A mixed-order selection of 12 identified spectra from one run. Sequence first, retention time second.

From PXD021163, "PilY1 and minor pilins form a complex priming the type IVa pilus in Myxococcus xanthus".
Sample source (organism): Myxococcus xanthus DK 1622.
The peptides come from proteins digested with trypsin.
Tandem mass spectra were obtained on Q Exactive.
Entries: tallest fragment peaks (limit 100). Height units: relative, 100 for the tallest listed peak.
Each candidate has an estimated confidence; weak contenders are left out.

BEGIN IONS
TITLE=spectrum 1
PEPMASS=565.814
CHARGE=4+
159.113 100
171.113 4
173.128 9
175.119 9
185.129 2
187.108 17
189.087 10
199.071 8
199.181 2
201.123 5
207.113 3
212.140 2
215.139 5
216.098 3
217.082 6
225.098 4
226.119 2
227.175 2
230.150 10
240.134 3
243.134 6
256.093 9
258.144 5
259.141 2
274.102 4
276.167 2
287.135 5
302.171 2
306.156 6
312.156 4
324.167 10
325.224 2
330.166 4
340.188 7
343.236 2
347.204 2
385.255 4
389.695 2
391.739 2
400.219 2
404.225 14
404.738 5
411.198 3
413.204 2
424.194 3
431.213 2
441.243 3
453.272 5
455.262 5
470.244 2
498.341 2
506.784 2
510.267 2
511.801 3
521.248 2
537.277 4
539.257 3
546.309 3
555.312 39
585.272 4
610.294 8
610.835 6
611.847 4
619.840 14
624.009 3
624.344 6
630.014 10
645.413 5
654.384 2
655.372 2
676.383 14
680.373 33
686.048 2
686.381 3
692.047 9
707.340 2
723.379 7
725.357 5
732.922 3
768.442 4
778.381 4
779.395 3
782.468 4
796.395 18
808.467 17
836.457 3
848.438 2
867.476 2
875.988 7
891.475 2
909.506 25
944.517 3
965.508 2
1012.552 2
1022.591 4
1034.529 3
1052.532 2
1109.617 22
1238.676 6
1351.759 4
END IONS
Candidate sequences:
- SVSVHSQAIIESLTKIYGATR: 99%
Fragment ions: y1 = 175.119, y2 = 276.167, y3 = 347.204, y4 = 404.225, y6 = 680.373, y7 = 808.467, y7++ = 404.738, y8++ = 455.262, y9 = 1022.591, y9++ = 511.801, y11 = 1238.676, y11++ = 619.840, y12 = 1351.759, y12++ = 676.383, y13++ = 732.922, y14++ = 768.442, y16++ = 875.988, y17++ = 944.517, y17+++ = 630.014, y19+++ = 692.047, b2 = 187.108, b5 = 510.267, b7 = 725.357, b8 = 796.395, y2-NH3 = 259.141, y10-H2O++ = 546.309, y11-H2O++ = 610.835, y16-NH3++ = 867.476, b7-H2O = 707.340, b8-H2O = 778.381, b8-H2O++ = 389.695, b9-H2O = 891.475, a2 = 159.113, int(SL-CO) = 173.128, int(AI) = 185.129, int(II-CO) = 199.181, int(SL) = 201.123, int(TK-H2O) = 212.140, int(LT) = 215.139, int(SQ) = 216.098, int(HS) = 225.098, int(II) = 227.175, int(TK) = 230.150, int(IE) = 243.134, int(SQA) = 287.135, int(SLT) = 302.171, int(SVH-H2O) = 306.156, int(IES-H2O) = 312.156, int(SVH) = 324.167, int(LTK-H2O) = 325.224, int(IES) = 330.166, int(LTK) = 343.236, int(SQAI) = 400.219, int(SVHS) = 411.198, int(HSQA) = 424.194, int(ESLT) = 431.213
Likely interfering peptide: DTGLSIPTEHFLPIR, charge 3, m/z 565.97; its peaks: b2 = 217.082, b3 = 274.102, y3 = 385.255, y4 = 498.341, y6 = 782.468, y8 = 1012.552, y9 = 1109.617
RT (min): 81.5

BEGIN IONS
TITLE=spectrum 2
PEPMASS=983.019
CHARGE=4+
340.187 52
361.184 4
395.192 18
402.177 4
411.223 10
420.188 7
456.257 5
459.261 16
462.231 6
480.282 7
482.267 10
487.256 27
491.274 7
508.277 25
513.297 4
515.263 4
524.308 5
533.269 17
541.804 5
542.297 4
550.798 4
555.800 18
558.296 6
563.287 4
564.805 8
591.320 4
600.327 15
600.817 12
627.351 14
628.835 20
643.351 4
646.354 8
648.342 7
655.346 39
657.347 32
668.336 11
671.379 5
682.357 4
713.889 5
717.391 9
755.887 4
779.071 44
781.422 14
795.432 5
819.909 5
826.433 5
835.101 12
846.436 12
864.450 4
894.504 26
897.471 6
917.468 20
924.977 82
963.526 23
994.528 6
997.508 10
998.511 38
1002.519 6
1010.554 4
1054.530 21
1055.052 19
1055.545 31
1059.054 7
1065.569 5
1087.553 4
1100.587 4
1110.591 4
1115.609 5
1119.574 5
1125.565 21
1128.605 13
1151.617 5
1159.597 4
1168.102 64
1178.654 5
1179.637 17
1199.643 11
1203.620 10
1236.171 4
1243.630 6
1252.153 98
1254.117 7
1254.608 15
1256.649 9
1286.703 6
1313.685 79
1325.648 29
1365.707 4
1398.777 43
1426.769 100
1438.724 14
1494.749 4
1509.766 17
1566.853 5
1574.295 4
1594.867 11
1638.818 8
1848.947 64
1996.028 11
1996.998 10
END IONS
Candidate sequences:
- VAERPDILSFAGGLPAPELFPLEAIAEAHAEALATEGR: 99%
Fragment ions: y3 = 361.184, y4 = 462.231, y5 = 533.269, y6 = 646.354, y7 = 717.391, y8 = 846.436, y9 = 917.468, y10 = 1054.530, y11 = 1125.565, y11++ = 563.287, y12 = 1254.608, y13 = 1325.648, y14 = 1438.724, y15 = 1509.766, y16 = 1638.818, y16++ = 819.909, y18 = 1848.947, y18++ = 924.977, y19 = 1996.028, y19++ = 998.511, y20++ = 1055.052, y21++ = 1119.574, y22++ = 1168.102, y22+++ = 779.071, y23++ = 1203.620, y24++ = 1252.153, y24+++ = 835.101, y27++ = 1365.707, b4 = 456.257, b6 = 668.336, b7 = 781.422, b8 = 894.504, b9++ = 491.274, b10 = 1128.605, b10++ = 564.805, b11 = 1199.643, b11++ = 600.327, b12++ = 628.835, b13 = 1313.685, b13++ = 657.347, b14 = 1426.769, b14++ = 713.889, b16 = 1594.867, y5-H2O = 515.263, y22-NH3++ = 1159.597, y24-NH3++ = 1243.630, b9-H2O = 963.526, b9-H2O++ = 482.267, b10-H2O = 1110.591, b10-H2O++ = 555.800, b11-H2O++ = 591.320, b13-H2O++ = 648.342, a14 = 1398.777, int(PEL) = 340.187, int(PAPE) = 395.192, int(APEL) = 411.223, int(PELF) = 487.256, int(PAPEL) = 508.277, int(PLEAI) = 524.308, int(PAPELF) = 655.346, y20++ M+1 = 1055.545
RT (min): 119.3

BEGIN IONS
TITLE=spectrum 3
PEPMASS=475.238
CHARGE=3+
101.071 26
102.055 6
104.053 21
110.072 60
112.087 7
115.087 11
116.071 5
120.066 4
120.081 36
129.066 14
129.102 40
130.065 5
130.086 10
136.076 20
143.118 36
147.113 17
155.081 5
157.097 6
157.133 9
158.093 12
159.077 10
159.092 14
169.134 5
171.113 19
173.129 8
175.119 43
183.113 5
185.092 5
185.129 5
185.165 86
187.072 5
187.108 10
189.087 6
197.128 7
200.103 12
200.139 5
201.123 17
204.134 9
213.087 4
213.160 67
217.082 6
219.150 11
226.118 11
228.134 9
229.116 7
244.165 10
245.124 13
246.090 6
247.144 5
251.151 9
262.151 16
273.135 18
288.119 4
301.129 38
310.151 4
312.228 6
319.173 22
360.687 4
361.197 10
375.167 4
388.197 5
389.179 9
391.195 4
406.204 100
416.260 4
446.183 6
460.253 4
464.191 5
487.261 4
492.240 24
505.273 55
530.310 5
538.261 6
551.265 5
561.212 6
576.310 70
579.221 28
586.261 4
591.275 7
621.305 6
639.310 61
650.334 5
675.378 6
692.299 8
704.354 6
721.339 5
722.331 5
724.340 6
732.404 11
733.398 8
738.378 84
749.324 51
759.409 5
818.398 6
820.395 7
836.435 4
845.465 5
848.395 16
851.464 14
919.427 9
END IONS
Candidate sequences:
- HYYDIGVAVSGSR: 99%
Fragment ions: y1 = 175.119, y2 = 262.151, y3 = 319.173, y4 = 406.204, y5 = 505.273, y6 = 576.310, y7 = 675.378, y8 = 732.404, b2 = 301.129, b3 = 464.191, b4 = 579.221, b5 = 692.299, b6 = 749.324, b6++ = 375.167, b7 = 848.395, b8 = 919.427, y1-NH3 = 158.093, y2-NH3 = 245.124, y4-H2O = 388.197, y4-NH3 = 389.179, y5-H2O = 487.261, b3-H2O = 446.183, b4-H2O = 561.212, a2 = 273.135, a7 = 820.395, int(GV-CO) = 129.102, int(IG-CO) = 143.118, int(GV) = 157.097, int(IG) = 171.113, int(VS) = 187.108, int(DI-CO) = 201.123, int(GVA) = 228.134, int(DI) = 229.116, Imm-H = 110.072, Imm-R-NH3 = 112.087, Imm-Y = 136.076
RT (min): 41.8

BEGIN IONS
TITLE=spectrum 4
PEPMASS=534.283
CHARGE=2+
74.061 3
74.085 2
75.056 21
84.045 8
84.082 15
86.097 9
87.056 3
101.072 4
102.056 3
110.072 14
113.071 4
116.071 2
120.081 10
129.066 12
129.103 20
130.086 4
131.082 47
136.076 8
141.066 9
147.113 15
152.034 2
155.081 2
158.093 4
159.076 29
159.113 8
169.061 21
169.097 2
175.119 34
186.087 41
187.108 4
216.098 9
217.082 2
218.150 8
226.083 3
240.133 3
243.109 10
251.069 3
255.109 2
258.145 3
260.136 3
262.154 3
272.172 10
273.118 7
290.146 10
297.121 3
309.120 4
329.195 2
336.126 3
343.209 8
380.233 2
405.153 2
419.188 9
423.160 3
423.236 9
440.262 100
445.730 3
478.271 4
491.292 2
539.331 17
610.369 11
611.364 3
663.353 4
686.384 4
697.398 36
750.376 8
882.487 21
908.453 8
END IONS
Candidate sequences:
- GQGQSAVPPAR: 99%
Fragment ions: y1 = 175.119, y3 = 343.209, y4 = 440.262, y5 = 539.331, y6 = 610.369, y7 = 697.398, y9 = 882.487, b2 = 186.087, b3 = 243.109, y4-NH3 = 423.236, b2-NH3 = 169.061, b3-NH3 = 226.083, a2 = 158.093, int(PA) = 169.097, int(SAV-H2O) = 240.133, int(GQS-H2O) = 255.109, int(SAV) = 258.145, int(GQS) = 273.118, Imm-Q-NH3 = 84.045, Imm-Q = 101.072
Likely interfering peptide: SAGTSGQLM(+15.99)AK, charge 2, m/z 533.76; its peaks: y1 = 147.113, b2 = 159.076, b3 = 216.098, y2 = 218.150, y4 = 478.271, y6 = 663.353, y9 = 908.453
RT (min): 10.4

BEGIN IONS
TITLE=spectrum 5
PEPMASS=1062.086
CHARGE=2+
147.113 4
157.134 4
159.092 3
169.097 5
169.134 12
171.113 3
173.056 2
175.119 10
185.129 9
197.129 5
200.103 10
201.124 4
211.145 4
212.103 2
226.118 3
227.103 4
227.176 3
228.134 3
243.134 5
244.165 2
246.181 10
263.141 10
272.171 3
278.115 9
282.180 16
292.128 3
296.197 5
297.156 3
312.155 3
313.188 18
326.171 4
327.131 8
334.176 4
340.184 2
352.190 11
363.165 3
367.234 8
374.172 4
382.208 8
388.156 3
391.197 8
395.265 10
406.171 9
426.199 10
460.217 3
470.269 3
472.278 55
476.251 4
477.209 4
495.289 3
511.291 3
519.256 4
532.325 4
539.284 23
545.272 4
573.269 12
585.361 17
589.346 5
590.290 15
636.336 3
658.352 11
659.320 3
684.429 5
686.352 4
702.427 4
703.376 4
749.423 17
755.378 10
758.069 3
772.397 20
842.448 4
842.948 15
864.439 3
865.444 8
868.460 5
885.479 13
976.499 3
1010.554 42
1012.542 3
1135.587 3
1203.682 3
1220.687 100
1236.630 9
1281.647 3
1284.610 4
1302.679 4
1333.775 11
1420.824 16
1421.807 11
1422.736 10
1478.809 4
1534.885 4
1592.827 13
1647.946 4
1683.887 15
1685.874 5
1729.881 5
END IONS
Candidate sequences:
- IAQYNLSIPIPNDVLPEVK: 90%
Fragment ions: y1 = 147.113, y2 = 246.181, y4 = 472.278, y5 = 585.361, y6 = 684.429, y9 = 1010.554, y11 = 1220.687, y12 = 1333.775, y15 = 1647.946, b2 = 185.129, b3 = 313.188, b4 = 476.251, b5 = 590.290, b6 = 703.376, b5-NH3 = 573.269, b6-NH3 = 686.352, b7-H2O = 772.397, b8-H2O = 885.479, b13-NH3 = 1422.736, a2 = 157.134, int(AQ) = 200.103, int(LS) = 201.124, int(IP) = 211.145, int(PN) = 212.103, int(PE) = 227.103, int(NL) = 228.134, int(YN) = 278.115, int(QY) = 292.128, int(PEV) = 326.171, int(PND) = 327.131, int(LPE) = 340.184, int(AQY) = 363.165, int(YNL) = 391.197, int(QYN) = 406.171, int(PNDV) = 426.199, int(AQYN) = 477.209, int(QYNL) = 519.256, int(PNDVL) = 539.284, int(PIPNDV) = 636.336
RT (min): 99.1

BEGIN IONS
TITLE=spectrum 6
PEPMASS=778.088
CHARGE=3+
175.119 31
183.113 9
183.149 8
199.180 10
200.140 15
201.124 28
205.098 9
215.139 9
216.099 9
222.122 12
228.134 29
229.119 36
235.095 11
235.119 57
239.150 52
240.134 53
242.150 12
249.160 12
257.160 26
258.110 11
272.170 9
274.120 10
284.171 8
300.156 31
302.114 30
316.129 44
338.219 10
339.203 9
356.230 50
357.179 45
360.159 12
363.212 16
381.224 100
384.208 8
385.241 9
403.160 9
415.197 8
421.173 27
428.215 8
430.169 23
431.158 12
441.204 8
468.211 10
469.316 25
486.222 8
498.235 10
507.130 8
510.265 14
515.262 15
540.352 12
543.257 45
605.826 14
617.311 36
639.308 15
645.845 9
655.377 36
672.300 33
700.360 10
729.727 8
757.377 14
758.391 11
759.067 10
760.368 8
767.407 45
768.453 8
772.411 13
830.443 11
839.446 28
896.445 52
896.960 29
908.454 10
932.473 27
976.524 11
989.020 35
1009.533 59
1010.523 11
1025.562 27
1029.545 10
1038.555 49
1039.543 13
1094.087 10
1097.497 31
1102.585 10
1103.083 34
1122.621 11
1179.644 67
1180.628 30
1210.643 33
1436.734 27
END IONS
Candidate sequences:
- KQVLADLQEQGLLEKEEPHK: 99%
Fragment ions: y2 = 284.171, y3 = 381.224, y4 = 510.265, y5 = 639.308, y6 = 767.407, y6++ = 384.208, y7 = 896.445, y8 = 1009.533, y9 = 1122.621, y10 = 1179.644, y12 = 1436.734, y14++ = 839.446, y15++ = 896.960, y16++ = 932.473, y17++ = 989.020, y18++ = 1038.555, y19++ = 1102.585, b2 = 257.160, b3 = 356.230, b4 = 469.316, b5 = 540.352, b6 = 655.377, b7 = 768.453, b9 = 1025.562, b11 = 1210.643, b11++ = 605.826, b17++ = 976.524, y3-H2O = 363.212, y11-NH3++ = 645.845, y14-H2O++ = 830.443, y18-H2O++ = 1029.545, b2-H2O = 239.150, b2-NH3 = 240.134, b3-H2O = 338.219, b3-NH3 = 339.203, precursor-NH3+++ = 772.411, int(QV-CO) = 200.140, int(DL-CO) = 201.124, int(QV) = 228.134, int(DL) = 229.119, int(PH) = 235.119, int(LQ) = 242.150, int(QE) = 258.110, int(LAD) = 300.156, int(DLQ) = 357.179, int(ADLQ) = 428.215, int(DLQE) = 486.222
RT (min): 46.8

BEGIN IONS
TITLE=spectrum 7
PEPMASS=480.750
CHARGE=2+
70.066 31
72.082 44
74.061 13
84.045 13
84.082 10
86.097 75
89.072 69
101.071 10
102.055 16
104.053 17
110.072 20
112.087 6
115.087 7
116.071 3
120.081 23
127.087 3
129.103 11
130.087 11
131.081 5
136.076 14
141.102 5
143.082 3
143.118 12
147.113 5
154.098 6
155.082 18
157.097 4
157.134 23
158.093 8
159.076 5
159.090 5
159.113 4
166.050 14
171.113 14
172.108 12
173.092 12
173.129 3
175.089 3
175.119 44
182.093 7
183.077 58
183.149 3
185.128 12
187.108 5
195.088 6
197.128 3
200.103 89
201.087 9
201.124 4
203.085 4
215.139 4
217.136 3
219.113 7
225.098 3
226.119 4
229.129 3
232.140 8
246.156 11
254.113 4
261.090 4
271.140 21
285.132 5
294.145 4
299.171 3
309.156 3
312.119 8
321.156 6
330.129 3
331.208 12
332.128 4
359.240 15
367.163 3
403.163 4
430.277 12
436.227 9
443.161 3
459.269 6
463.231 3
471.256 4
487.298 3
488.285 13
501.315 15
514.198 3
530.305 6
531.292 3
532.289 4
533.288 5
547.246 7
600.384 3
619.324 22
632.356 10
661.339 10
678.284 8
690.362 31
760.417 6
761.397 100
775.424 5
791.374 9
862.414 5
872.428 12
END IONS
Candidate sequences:
- AQAAMELAR: 99%
Fragment ions: y1 = 175.119, y2 = 246.156, y3 = 359.240, y4 = 488.285, y5 = 619.324, y6 = 690.362, y7 = 761.397, b2 = 200.103, b3 = 271.140, y1-NH3 = 158.093, y2-NH3 = 229.129, y4-NH3 = 471.256, y8-NH3 = 872.428, y8-H2O++ = 436.227, b2-H2O = 182.093, b2-NH3 = 183.077, b3-NH3 = 254.113, a2 = 172.108, int(AA-CO) = 115.087, int(AA) = 143.082, int(LA-CO) = 157.134, int(AM-CO) = 175.089, int(LA) = 185.128, int(AM) = 203.085, int(ME) = 261.090, int(AME) = 332.128, int(AAME) = 403.163, Imm-E-H2O = 84.045, Imm-L/I = 86.097, Imm-Q = 101.071, Imm-E = 102.055, Imm-M = 104.053, Imm-R-NH3 = 112.087
RT (min): 24.5

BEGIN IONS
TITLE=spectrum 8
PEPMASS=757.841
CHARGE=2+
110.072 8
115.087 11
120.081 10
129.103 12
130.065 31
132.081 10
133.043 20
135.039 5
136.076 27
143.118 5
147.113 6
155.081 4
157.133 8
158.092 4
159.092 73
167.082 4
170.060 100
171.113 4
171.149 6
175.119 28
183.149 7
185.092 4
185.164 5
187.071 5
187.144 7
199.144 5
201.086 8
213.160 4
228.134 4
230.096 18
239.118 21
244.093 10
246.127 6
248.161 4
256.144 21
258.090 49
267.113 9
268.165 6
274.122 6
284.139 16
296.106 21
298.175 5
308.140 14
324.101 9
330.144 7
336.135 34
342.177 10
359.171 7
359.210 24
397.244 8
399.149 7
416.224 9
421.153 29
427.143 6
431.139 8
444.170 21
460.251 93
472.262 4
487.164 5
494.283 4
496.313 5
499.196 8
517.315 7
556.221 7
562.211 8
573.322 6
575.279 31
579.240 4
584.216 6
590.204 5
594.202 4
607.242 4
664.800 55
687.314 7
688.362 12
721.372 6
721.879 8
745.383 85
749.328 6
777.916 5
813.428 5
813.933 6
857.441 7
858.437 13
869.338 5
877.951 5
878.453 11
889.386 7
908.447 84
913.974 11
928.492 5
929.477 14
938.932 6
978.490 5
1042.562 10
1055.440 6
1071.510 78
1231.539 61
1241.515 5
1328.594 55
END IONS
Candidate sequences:
- WPC(+57.02)YYGIDTPSR: 99%
Fragment ions: y1 = 175.119, y4 = 460.251, y5 = 575.279, y6 = 688.362, y7 = 745.383, y8 = 908.447, y9 = 1071.510, y10 = 1231.539, y11 = 1328.594, y11++ = 664.800, b2 = 284.139, b3 = 444.170, y1-NH3 = 158.092, y3-NH3 = 342.177, a2 = 256.144, precursor-NH3++ = 749.328, int(GI-CO) = 143.118, int(PS-H2O) = 167.082, int(GI) = 171.113, int(PS) = 185.092, int(PC(+57.02)-CO) = 230.096, int(PC(+57.02)) = 258.090, int(C(+57.02)Y-CO) = 296.106, int(C(+57.02)Y) = 324.101, int(PC(+57.02)Y) = 421.153, int(C(+57.02)YY) = 487.164, int(PC(+57.02)YY) = 584.216, Imm-C(cam) = 133.043, Imm-Y = 136.076, Imm-W = 159.092
RT (min): 60.0

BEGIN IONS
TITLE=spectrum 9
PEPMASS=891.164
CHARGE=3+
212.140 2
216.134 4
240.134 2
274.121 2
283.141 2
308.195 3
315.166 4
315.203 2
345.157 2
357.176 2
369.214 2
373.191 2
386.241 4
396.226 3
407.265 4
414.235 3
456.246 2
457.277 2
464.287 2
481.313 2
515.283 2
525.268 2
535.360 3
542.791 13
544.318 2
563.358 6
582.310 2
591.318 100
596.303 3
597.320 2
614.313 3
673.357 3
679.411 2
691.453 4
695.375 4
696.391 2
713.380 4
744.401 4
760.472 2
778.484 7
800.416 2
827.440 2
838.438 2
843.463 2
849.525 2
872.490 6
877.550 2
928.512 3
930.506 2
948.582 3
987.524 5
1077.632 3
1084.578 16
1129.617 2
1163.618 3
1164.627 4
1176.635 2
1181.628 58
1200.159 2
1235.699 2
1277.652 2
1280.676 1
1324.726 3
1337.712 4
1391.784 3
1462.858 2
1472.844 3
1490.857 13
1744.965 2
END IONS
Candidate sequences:
- GSIGVEAVSKPPIVGVPPGSVAEQAGLR: 99%
Fragment ions: y5 = 544.318, y6 = 673.357, y7 = 744.401, y8 = 843.463, y9 = 930.506, y10 = 987.524, y11 = 1084.578, y11++ = 542.791, y12 = 1181.628, y12++ = 591.318, y13 = 1280.676, y14 = 1337.712, y18++ = 872.490, y23++ = 1129.617, b4 = 315.166, b5 = 414.235, b7 = 614.313, b8 = 713.380, b9 = 800.416, b10 = 928.512, b13 = 1235.699, b15 = 1391.784, b15++ = 696.391, b16 = 1490.857, y12-H2O = 1163.618, y12-H2O++ = 582.310, b3-H2O = 240.134, b5-H2O = 396.226, b6-H2O = 525.268, b7-H2O = 596.303, b8-H2O = 695.375, b10-NH3++ = 456.246, b16-H2O = 1472.844, a5 = 386.241, a16 = 1462.858, int(SK) = 216.134, int(PPI) = 308.195, int(VSK) = 315.203, int(GVEA) = 357.176, int(PPIV) = 407.265, int(PPIVG) = 464.287, int(PPIVGV) = 563.358, y12-H2O M+1 = 1164.627
RT (min): 72.5

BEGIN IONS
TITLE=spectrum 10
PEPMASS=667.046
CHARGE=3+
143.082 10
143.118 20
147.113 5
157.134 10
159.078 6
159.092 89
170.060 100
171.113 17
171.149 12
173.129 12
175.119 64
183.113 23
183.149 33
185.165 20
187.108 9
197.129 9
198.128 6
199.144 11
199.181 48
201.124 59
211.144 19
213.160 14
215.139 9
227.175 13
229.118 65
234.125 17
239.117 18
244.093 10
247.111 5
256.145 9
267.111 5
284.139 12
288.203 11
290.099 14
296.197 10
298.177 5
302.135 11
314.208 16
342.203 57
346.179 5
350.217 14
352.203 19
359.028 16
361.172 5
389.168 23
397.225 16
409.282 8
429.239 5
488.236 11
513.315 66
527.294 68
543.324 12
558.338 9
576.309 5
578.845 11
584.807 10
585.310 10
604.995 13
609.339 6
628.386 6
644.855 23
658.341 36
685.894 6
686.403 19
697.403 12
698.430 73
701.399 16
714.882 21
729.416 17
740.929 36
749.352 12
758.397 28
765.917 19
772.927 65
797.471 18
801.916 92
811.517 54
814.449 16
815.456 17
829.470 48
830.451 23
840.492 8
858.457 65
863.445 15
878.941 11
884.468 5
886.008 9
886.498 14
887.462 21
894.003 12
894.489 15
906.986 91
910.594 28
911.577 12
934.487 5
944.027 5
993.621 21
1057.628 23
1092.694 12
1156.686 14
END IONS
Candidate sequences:
- LDIISSDVVM(+15.99)VLGKPQIR: 99%
Fragment ions: y1 = 175.119, y2 = 288.203, y4 = 513.315, y6 = 698.430, y7 = 811.517, y8 = 910.594, y9 = 1057.628, y10 = 1156.686, y10++ = 578.845, y11++ = 628.386, y12++ = 685.894, y13++ = 729.416, y14++ = 772.927, y15++ = 829.470, y16++ = 886.008, b2 = 229.118, b3 = 342.203, y9-CH4SO = 993.621, y10-CH4SO = 1092.694, y14-CH4SO++ = 740.929, y15-CH4SO++ = 797.471, a2 = 201.124, a3 = 314.208, int(SSD) = 290.099, int(SDV) = 302.135, int(VVM(+15.99)) = 346.179, int(SSDV) = 389.168
RT (min): 86.9

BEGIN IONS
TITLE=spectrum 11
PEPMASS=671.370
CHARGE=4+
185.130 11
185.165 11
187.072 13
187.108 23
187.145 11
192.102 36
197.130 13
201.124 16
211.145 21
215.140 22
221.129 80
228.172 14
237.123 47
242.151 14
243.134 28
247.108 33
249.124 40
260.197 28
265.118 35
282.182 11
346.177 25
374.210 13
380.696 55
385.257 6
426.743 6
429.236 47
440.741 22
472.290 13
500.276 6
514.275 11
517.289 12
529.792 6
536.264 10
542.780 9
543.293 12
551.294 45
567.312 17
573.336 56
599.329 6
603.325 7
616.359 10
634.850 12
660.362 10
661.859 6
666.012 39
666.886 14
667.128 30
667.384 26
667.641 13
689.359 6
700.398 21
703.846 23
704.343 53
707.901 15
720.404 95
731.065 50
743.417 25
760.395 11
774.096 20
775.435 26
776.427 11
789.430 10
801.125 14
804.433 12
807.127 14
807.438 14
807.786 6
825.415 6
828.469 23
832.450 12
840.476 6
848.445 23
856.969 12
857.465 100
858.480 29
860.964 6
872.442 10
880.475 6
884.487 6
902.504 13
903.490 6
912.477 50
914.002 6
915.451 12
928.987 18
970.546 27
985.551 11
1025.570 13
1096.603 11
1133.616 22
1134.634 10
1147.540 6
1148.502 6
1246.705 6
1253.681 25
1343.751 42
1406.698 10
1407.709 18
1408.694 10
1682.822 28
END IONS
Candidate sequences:
- YTVKPGPHFGLAAPLYLHFTSPIR: 99%
Fragment ions: y3 = 385.257, y4 = 472.290, y5 = 573.336, y6 = 720.404, y7 = 857.465, y7++ = 429.236, y8 = 970.546, y9 = 1133.616, y9++ = 567.312, y10 = 1246.705, y11 = 1343.751, y12++ = 707.901, y15++ = 828.469, y20+++ = 731.065, y23+++ = 840.476, b2 = 265.118, b7 = 743.417, b8 = 880.475, b8++ = 440.741, b9++ = 514.275, b10++ = 542.780, b11++ = 599.329, b12++ = 634.850, b15++ = 775.435, b15+++ = 517.289, b16++ = 856.969, b2-H2O = 247.108, b3-H2O = 346.177, b13-NH3++ = 661.859, b16-NH3++ = 848.445, a2 = 237.123, int(LA) = 185.130, int(TV) = 201.124, int(PL) = 211.145, int(FT-CO) = 221.129, int(VK) = 228.172, int(GLA) = 242.151, int(FT) = 249.124, int(APL) = 282.182, int(PLY) = 374.210, int(PGPHF) = 536.264
RT (min): 82.5

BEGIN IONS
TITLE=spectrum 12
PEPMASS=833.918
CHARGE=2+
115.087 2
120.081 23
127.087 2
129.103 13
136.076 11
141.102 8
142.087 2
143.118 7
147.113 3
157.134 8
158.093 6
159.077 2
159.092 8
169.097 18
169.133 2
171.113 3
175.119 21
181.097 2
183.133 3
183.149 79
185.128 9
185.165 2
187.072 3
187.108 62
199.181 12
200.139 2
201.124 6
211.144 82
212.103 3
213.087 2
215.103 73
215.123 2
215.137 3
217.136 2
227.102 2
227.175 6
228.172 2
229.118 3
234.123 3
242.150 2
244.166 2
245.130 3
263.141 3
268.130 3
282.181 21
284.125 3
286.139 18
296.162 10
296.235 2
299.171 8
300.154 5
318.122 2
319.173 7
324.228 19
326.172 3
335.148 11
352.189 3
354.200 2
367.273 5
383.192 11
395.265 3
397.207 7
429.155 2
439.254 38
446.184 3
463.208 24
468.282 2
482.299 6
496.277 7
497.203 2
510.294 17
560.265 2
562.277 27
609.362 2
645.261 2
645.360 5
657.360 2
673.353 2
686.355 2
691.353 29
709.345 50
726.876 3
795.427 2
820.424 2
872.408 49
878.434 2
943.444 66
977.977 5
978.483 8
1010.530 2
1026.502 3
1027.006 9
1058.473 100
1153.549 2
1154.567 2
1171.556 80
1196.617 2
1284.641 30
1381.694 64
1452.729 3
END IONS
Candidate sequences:
- DVAPLLDAYFVQC(+57.02)R: 99%
Fragment ions: y1 = 175.119, y2 = 335.148, y3 = 463.208, y4 = 562.277, y5 = 709.345, y6 = 872.408, y7 = 943.444, y8 = 1058.473, y9 = 1171.556, y10 = 1284.641, y11 = 1381.694, y11++ = 691.353, y12 = 1452.729, y12++ = 726.876, b2 = 215.103, b3 = 286.139, b4 = 383.192, b5 = 496.277, b6 = 609.362, b8 = 795.427, y1-NH3 = 158.093, y2-NH3 = 318.122, y3-NH3 = 446.184, y9-H2O = 1153.549, b3-H2O = 268.130, a2 = 187.108, a5 = 468.282, int(AP-CO) = 141.102, int(VA-CO) = 143.118, int(DA-CO) = 159.077, int(AP) = 169.097, int(VA) = 171.113, int(PL-CO) = 183.149, int(DA) = 187.072, int(LL-CO) = 199.181, int(LD-CO) = 201.124, int(PL) = 211.144, int(LL) = 227.175, int(LD) = 229.118, int(APL) = 282.181, int(LDA) = 300.154, int(PLL) = 324.228, int(APLL) = 395.265, int(PLLD) = 439.254, int(DAYF) = 497.203, int(PLLDA) = 510.294, int(PLLDAY) = 673.353, Imm-F = 120.081, Imm-Y = 136.076
RT (min): 94.2